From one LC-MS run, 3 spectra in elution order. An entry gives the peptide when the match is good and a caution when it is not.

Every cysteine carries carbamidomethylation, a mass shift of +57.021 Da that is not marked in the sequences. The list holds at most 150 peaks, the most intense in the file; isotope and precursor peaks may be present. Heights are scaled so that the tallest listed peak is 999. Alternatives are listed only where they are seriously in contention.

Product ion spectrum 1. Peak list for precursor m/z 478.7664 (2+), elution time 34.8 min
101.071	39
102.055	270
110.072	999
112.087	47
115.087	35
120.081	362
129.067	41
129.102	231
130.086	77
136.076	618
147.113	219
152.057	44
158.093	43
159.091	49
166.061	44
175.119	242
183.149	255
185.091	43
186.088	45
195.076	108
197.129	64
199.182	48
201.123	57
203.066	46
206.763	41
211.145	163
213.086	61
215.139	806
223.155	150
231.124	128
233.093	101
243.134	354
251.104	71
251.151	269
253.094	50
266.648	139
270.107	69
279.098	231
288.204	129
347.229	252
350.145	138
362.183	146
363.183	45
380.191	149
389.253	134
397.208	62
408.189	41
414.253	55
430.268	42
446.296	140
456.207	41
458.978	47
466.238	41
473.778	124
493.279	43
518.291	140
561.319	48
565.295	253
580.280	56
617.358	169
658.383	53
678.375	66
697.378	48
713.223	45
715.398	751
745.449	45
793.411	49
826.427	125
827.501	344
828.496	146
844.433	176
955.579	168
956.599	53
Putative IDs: none found
Measured neutral mass: 955.518 Da

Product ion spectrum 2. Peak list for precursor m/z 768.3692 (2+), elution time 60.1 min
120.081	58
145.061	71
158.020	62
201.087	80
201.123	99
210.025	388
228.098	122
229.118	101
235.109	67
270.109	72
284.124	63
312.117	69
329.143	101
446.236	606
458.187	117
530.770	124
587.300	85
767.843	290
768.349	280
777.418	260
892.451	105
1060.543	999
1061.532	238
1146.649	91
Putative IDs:
#1 TSGTEPADFALPSSR, probability 90%
Intensity explained: 58%
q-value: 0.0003
Source protein: TP53-binding protein 1 (TP53BP1, Q12888)
Protein positions: 1341-1355
Taxon: Homo sapiens
Measured neutral mass: 1534.724 Da
Peak assignments: 120.081 Imm-F, 145.061 internal SG, 228.098 b3-H2O+, 284.124 internal PAD, 329.143 b4-H2O+, 446.236 y4+, 458.187 b5-H2O+, 530.770 y10++, 777.418 y7+, 892.451 y8+, 1060.543 y10+

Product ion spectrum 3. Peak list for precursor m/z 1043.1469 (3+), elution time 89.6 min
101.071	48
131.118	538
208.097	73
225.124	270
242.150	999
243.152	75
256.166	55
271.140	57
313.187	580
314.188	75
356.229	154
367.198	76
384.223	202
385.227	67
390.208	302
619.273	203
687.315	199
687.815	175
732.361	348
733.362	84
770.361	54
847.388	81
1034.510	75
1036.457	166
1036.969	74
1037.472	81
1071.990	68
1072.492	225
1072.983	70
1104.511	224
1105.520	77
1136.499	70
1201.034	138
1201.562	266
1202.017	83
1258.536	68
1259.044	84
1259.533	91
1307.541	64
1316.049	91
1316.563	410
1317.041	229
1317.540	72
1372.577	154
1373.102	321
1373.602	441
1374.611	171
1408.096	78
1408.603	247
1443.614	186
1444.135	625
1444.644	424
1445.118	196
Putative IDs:
#1 LQAALDDEEAGGRPAMEPGNGSLDLGGDSAGR as its M+1 isotope, probability 90%
Intensity explained: 36%
Measured neutral mass: 3126.419 Da (M+1 peak)
Peak assignments: 101.071 Imm-Q, 225.124 b2-NH3+, 242.150 b2+, 243.152 b2+ M+1, 256.166 internal AAL, 271.140 internal QAA, 313.187 b3+, 314.188 b3+ M+1, 356.229 a4+, 367.198 b4-NH3+, 384.223 b4+, 385.227 b4+ M+1, 390.208 y4+, 619.273 y7+, 732.361 y8+, 733.362 y8+ M+1, 847.388 y9+

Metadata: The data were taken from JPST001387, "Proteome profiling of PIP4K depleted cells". The biological source of the sample is Homo sapiens. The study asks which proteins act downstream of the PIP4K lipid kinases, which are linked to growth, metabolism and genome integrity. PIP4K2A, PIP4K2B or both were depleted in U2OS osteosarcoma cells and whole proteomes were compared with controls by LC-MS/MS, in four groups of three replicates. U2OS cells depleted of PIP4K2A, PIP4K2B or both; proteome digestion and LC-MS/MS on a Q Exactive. Sample details: strain: U2OS; material: cells. Protease used: trypsin. Analysis was carried out on Q Exactive.